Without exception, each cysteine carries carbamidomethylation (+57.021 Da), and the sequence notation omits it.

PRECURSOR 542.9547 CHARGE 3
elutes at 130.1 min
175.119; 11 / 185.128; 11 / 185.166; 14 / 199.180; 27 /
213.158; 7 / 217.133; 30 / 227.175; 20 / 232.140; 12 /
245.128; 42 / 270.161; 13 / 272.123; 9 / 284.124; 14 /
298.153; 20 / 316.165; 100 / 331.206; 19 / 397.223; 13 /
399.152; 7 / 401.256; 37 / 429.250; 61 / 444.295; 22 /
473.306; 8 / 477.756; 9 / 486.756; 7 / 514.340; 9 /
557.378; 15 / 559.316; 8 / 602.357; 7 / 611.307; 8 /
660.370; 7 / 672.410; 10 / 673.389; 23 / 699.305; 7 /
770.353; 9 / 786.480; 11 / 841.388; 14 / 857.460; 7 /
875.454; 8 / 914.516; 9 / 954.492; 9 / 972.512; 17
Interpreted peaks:
m/z 272.12: internal AEA
m/z 429.25: y9 2+
m/z 473.31: y5
m/z 602.36: y6
m/z 673.39: y7
m/z 699.31: b6
m/z 770.35: b7
m/z 786.48: y8
m/z 841.39: b8
Peptide candidates:
- FDHDIAAALAEALAAK: 90%
Calculated mass: 1625.8413 Da
Precursor error: +0.6 ppm
Explained intensity: 22%
Cleavages seen: 6 of 15
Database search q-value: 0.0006
Organism: Cupriavidus metallidurans
Precursor neutral mass: 1625.842 Da
Order not shown by the fragments: F1-A6, A12-K16

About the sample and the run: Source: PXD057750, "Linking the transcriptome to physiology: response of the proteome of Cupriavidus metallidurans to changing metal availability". Material from Cupriavidus metallidurans CH34 was analysed. Recorded for this sample: medium: Tris-buffered mineral salt medium with sodium gluconate. Protein cleavage by trypsin. These are HCD spectra acquired on Orbitrap Exploris 480.